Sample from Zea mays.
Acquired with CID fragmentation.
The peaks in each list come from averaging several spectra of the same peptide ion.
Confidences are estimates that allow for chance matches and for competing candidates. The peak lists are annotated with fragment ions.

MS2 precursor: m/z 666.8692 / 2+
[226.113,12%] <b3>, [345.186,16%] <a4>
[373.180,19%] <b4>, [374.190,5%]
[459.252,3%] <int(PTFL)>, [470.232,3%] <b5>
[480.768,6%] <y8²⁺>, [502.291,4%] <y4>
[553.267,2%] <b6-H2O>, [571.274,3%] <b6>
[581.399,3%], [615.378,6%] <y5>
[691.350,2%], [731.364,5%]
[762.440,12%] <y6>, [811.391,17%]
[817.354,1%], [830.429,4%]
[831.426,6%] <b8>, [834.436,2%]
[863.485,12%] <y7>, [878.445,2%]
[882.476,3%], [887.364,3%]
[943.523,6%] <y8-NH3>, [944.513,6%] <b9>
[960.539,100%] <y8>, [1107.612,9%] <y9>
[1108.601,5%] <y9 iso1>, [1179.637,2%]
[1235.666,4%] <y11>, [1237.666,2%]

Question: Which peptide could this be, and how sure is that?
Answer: PGAFPTFLLVDR 99%

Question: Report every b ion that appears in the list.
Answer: b3, b4, b5, b6, b8 and b9.

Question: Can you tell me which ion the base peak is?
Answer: m/z 960.539 is labelled y8, which refers to the last 8 residues (PTFLLVDR), charge 1+.